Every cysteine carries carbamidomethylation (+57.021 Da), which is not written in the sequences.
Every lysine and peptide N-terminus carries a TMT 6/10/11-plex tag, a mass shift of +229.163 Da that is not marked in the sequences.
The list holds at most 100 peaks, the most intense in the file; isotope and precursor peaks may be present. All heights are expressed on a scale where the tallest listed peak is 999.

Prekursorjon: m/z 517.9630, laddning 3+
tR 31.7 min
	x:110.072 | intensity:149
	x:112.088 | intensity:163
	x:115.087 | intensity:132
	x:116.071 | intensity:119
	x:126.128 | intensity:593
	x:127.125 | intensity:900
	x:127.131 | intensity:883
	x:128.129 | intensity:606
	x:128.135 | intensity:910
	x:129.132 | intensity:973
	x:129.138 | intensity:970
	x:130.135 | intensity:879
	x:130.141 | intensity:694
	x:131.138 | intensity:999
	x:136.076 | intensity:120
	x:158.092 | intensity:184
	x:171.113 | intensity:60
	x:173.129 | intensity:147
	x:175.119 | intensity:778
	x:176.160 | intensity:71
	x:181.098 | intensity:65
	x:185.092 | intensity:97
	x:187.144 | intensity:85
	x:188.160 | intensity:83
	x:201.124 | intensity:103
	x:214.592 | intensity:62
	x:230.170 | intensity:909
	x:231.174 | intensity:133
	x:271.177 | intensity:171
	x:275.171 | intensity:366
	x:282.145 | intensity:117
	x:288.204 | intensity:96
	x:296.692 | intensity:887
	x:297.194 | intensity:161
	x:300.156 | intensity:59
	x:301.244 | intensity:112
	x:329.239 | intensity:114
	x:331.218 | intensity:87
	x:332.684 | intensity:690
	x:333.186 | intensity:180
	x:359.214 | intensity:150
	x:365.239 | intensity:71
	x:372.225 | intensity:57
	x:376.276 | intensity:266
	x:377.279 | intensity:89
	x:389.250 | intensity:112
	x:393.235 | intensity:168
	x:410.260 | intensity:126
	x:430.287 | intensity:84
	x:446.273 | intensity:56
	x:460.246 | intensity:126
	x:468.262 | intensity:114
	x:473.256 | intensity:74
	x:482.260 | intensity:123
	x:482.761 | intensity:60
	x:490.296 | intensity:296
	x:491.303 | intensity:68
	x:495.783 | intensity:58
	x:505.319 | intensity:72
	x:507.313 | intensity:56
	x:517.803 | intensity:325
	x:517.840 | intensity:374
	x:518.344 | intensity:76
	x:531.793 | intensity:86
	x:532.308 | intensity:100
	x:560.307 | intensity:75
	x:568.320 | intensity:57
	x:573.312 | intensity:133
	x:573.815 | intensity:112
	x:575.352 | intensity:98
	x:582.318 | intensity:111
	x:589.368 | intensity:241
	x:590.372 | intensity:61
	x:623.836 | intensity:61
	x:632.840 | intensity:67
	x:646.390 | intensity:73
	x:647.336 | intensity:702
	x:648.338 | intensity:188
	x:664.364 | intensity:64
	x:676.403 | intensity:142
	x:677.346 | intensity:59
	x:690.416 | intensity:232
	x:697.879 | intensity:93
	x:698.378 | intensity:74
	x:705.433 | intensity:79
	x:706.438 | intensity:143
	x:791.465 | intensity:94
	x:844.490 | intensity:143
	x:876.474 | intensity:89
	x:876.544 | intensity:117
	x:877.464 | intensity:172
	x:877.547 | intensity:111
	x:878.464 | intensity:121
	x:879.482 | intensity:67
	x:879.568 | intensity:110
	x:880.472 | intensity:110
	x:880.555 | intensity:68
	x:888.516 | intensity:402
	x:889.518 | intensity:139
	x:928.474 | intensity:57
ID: YRDPTTVTTLR
Probability correct: 99%
PTMs: only the fixed ones
Molecular formula: C65[13C]4H115N18[15N]O21
Precursor mass error: +3.4 ppm
Matched intensity: 72%
Bond coverage: 10 of 10
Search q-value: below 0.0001
Organism: Mus musculus
Observed mass: 1550.867 Da
Stretches of unproven order: none
Assigned peaks: 112.088: imm. R-NH3, 126.128: reporter, 127.125: reporter, 127.131: reporter, 128.129: reporter, 128.135: reporter, 129.132: reporter, 129.138: reporter, 130.135: reporter, 130.141: reporter, 131.138: reporter, 136.076: imm. Y, 158.092: y1-NH3, 173.129: int. TV-CO, 175.119: y1, 201.124: int. TV, 230.170: cleaved tag, 231.174: cleaved tag M+1, 271.177: y2-NH3, 275.171: b2++, 282.145: int. PTT-H2O, 288.204: y2, 300.156: int. PTT, 332.684: b3++, 333.186: b3++ M+1, 365.239: a1, 372.225: y3-NH3, 389.250: y3, 393.235: b1, 473.256: b6-H2O++, 482.260: b6++, 482.761: b6++ M+1, 490.296: y4, 491.303: y4 M+1, 531.793: b7++, 532.308: b2-NH3, 573.312: b8-H2O++, 573.815: b8-H2O++ M+1, 582.318: b8++, 589.368: y5, 590.372: y5 M+1, 623.836: b9-H2O++, 632.840: b9++, 647.336: b3-NH3, 648.338: b3-NH3 M+1, 664.364: b3, 690.416: y6, 791.465: y7, 888.516: y8, 889.518: y8 M+1

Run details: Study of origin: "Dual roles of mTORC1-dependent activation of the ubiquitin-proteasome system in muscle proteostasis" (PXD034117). The sample comes from Mus musculus. enzyme=trypsin. Instrument of acquisition: Q Exactive HF.